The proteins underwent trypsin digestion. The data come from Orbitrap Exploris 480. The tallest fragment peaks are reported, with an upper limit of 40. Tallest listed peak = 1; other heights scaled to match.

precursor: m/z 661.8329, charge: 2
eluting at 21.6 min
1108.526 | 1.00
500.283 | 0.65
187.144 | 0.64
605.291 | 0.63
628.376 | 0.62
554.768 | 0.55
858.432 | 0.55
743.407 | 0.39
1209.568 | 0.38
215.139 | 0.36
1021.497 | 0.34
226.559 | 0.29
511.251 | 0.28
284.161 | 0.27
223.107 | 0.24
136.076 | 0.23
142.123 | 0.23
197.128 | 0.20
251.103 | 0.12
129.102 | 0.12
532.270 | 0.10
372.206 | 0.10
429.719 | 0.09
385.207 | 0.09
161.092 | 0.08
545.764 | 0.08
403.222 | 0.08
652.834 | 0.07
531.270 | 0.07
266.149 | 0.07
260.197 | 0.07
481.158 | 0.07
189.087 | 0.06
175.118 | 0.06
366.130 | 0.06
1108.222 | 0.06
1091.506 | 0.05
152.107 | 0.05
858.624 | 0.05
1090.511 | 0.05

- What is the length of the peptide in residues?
  It contains 11 residues.

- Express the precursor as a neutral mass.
  Mass (neutral) 1321.651 Da, computed as (m/z − 1.00728) × 2.

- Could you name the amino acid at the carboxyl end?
  That is glutamate (E).

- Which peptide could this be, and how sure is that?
  ITSYDDKPRVE 0.99

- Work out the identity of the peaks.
  y4 at 500.283 | y5 at 628.376 | y6 at 743.407 | y6^2+ at 372.206 | y7 at 858.432 | y7^2+ at 429.719 | y8 at 1021.497 | y8^2+ at 511.251 | y9 at 1108.526 | y9^2+ at 554.768 | y10 at 1209.568 | y10^2+ at 605.291 | b2 at 215.139 | y9-18 at 1090.511 | y9-17 at 1091.506 | y9-18^2+ at 545.764 | b2-18 at 197.128 | b3-18 at 284.161 | a2 at 187.144 | precursor-18^2+ at 652.834 | internal TS-28 at 161.092 | internal TS at 189.087 | internal SY-28 at 223.107 | internal SY at 251.103 | internal SYD at 366.130 | internal SYDD at 481.158 | Y immonium at 136.076

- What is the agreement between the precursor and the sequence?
  Theoretical m/z 661.8330; mass error -0.1 ppm.

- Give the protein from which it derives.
  Bifunctional UDP-sugar hydrolase/5'-nucleotidase (CBS1_01430, A0ABX5QQ00), residues 496 to 506.

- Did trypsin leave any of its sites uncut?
  Uncut after R9; total 1.

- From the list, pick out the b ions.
  b2.